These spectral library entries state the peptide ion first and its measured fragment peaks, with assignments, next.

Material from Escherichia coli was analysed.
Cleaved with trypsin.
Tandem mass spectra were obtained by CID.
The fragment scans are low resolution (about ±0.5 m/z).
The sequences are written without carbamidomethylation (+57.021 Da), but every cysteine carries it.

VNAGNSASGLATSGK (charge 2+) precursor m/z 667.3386
[214.14,3] <b2>
[249.11,5]
[271.18,3]
[285.23,5] <b3>
[291.15,5] <y3>
[335.18,4]
[365.21,3]
[369.19,3]
[380.16,13]
[392.21,8] <y4>
[393.19,3]
[434.22,12]
[439.11,4]
[445.21,3] <y5-H2O>
[451.26,45]
[456.47,3]
[457.25,3]
[463.17,16] <y5>
[464.16,11]
[465.00,3]
[479.80,3]
[493.16,5]
[496.22,3]
[499.60,3]
[508.23,4]
[510.29,3]
[513.18,5]
[526.22,6] <b6-NH3>
[534.55,3]
[543.28,4] <b6>
[552.07,8]
[553.08,4]
[560.65,9] <y13++>
[561.28,7]
[562.09,3]
[563.25,5]
[576.25,5] <y6>
[579.23,16]
[580.25,6]
[583.97,3]
[597.25,8] <b7-NH3>
[601.32,17]
[603.29,3]
[604.54,3]
[605.42,7]
[607.28,8]
[610.04,3]
[613.60,13]
[614.34,13] <b7>
[615.29,3]
[617.24,4]
[618.30,5]
[623.30,38]
[625.25,3]
[626.20,8]
[627.35,3]
[631.12,11]
[632.24,9]
[633.40,20] <y7>
[634.57,5] <y7 iso1>
[636.10,3]
[637.09,8]
[641.55,6]
[646.12,3]
[649.38,100]
[650.29,51]
[651.07,3]
[651.86,4]
[655.78,5]
[656.83,3]
[658.47,60] <prec-H2O++>
[659.33,18]
[661.12,4]
[684.10,3]
[709.36,6]
[720.38,23] <y8>
[721.30,5] <y8 iso1>
[722.37,3]
[791.39,20] <y9>
[792.39,4] <y9 iso1>
[822.40,4]
[837.39,3]
[854.43,6] <b10-NH3>
[871.50,3] <b10>
[878.47,18] <y10>
[879.56,5] <y10 iso1>
[927.45,3]
[942.50,7] <b11>
[992.47,7] <y11>
[1025.35,3]
[1026.55,3] <b12-NH3>
[1049.54,15] <y12>
[1050.54,4] <y12 iso1>
[1056.62,3]
[1058.44,4]
[1069.49,11]
[1103.55,4] <y13-NH3>
[1120.63,23] <y13>
[1121.55,7] <y13 iso1>
[1156.41,3]
Confidence: very strong, 99%

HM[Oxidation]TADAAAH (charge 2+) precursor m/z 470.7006
[156.06,17] <y1>
[204.15,4]
[221.12,5]
[227.01,5]
[285.10,12] <b2>
[313.09,3]
[322.21,3]
[340.95,3]
[345.89,3]
[351.23,6]
[352.98,3]
[355.94,3]
[356.96,4]
[369.19,24] <y4>
[370.24,4] <y4 iso1>
[371.37,3]
[381.36,3]
[384.99,3]
[387.03,5]
[390.26,3]
[393.13,4]
[395.11,3]
[398.57,9]
[399.21,5]
[400.08,3]
[402.35,6]
[403.69,3]
[407.30,4]
[408.17,3]
[411.08,4]
[412.12,3]
[413.81,4]
[414.75,8]
[416.89,8]
[418.14,5]
[419.90,46]
[420.92,8]
[421.78,3]
[425.34,5]
[426.26,9]
[427.42,9]
[428.57,4]
[429.86,16]
[431.92,3]
[433.39,3]
[434.33,3]
[435.01,13]
[437.40,5]
[438.84,88]
[440.15,6]
[442.77,19]
[443.69,9]
[446.75,5]
[448.02,12]
[449.02,62]
[449.94,9]
[450.86,3]
[452.26,30]
[453.06,65]
[454.30,7]
[455.76,7]
[456.87,3]
[458.33,14]
[459.20,5]
[461.54,100] <prec-H2O++>
[462.31,24]
[463.29,3]
[464.58,67]
[465.86,5]
[480.12,3]
[484.12,3]
[488.76,13]
[508.17,4]
[527.26,3]
[528.45,4]
[529.72,5]
[553.98,2]
[555.26,6] <y6>
[572.16,17] <b5>
[573.19,4] <b5 iso1>
[595.49,3]
[608.28,3]
[618.95,2]
[627.49,10]
[628.42,7]
[632.03,5]
[633.14,3]
[636.49,7]
[640.92,7]
[656.28,20] <y7>
[657.29,5] <y7 iso1>
[714.31,5] <b7>
[715.21,3] <b7 iso1>
[721.30,8]
[722.26,3]
[767.21,5]
[785.33,33] <b8>
[786.27,15] <b8 iso1>
[803.34,18] <y8>
[804.47,3] <y8 iso1>
Confidence: very strong, 99%

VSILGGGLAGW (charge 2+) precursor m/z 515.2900
[188.05,4]
[205.09,8] <y1>
[216.07,3]
[225.16,3]
[242.12,8]
[242.97,3]
[244.05,5] <y2-H2O>
[262.03,26] <y2>
[262.96,3]
[282.14,13] <b3-H2O>
[288.17,3]
[300.16,9] <b3>
[301.15,4]
[313.19,5]
[314.19,3]
[333.14,17] <y3>
[334.13,2]
[373.15,5]
[376.62,2]
[385.27,14] <a4>
[386.20,3]
[395.09,5]
[396.33,3]
[398.23,3]
[399.29,3]
[402.14,3]
[410.23,3]
[411.16,3]
[413.24,68] <b4>
[414.20,13] <b4 iso1>
[423.19,5]
[426.27,4]
[429.07,2]
[441.18,12]
[442.12,4]
[444.02,3]
[446.21,8] <y4>
[452.25,4] <b5-H2O>
[455.13,3]
[457.39,4]
[458.37,6]
[462.14,4]
[464.37,3]
[465.72,3]
[470.29,15] <b5>
[471.25,8]
[472.15,4]
[474.25,4]
[479.21,6]
[480.21,6]
[481.27,3]
[483.23,3]
[486.35,8]
[487.29,10]
[488.30,3]
[492.49,8]
[493.42,5]
[497.19,36]
[498.19,19]
[499.25,3]
[500.45,9]
[501.36,4]
[503.29,38] <y5>
[504.26,7] <y5 iso1>
[506.04,28]
[506.66,25]
[509.08,7]
[527.29,25] <b6>
[528.29,5] <b6 iso1>
[544.24,5]
[557.23,3]
[560.22,14] <y6>
[561.20,5] <y6 iso1>
[568.26,2]
[584.33,6] <b7>
[599.35,2]
[603.39,5]
[604.42,4]
[617.29,100] <y7>
[618.21,28] <y7 iso1>
[619.00,3]
[657.23,6]
[679.46,4] <b8-H2O>
[697.41,21] <b8>
[698.41,7] <b8 iso1>
[716.42,7]
[717.45,4]
[730.33,22] <y8>
[731.36,8] <y8 iso1>
[750.43,4] <b9-H2O>
[751.40,3] <b9-H2O iso1>
[768.43,42] <b9>
[769.49,12] <b9 iso1>
[787.48,25]
[788.44,14]
[825.49,12] <b10>
[826.49,4] <b10 iso1>
[898.41,3]
[915.43,4]
[916.48,4]
Confidence: very strong, 99%